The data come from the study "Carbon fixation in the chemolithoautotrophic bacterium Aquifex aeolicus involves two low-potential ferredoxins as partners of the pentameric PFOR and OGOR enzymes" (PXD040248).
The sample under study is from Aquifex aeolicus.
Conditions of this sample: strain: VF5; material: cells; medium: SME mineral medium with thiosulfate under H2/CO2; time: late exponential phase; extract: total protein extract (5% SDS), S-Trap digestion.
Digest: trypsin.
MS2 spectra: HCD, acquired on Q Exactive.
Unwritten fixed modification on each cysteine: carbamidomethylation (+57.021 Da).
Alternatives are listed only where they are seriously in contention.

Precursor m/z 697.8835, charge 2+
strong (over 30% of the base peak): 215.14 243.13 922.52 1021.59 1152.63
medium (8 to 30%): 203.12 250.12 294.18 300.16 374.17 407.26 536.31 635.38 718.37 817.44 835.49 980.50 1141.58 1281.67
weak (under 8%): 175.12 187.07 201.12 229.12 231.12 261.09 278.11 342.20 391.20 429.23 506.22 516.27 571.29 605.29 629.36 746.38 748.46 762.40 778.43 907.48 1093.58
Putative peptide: IEMVSSLVELFK
Certainty: 99%
Modifications: none
Elemental formula: C64H107N13O19S
Monoisotopic mass: 1393.7527 Da
Precursor mass error: -0.2 ppm
Source protein: Probable DNA ligase (lig, O67398)
Observed mass: 1393.752 Da
Fragment matches:
m/z 201.12: SL internal
m/z 203.12: MV-CO internal
m/z 215.14: a2
m/z 229.12: VE internal
m/z 231.12: MV internal
m/z 243.13: b2
m/z 261.09: EM internal
m/z 294.18: y2
m/z 342.20: LVE internal
m/z 374.17: b3
m/z 407.26: y3
m/z 429.23: SLVE internal
m/z 536.31: y4
m/z 635.38: y5
m/z 748.46: y6
m/z 835.49: y7
m/z 922.52: y8
m/z 1021.59: y9
m/z 1152.63: y10
m/z 1281.67: y11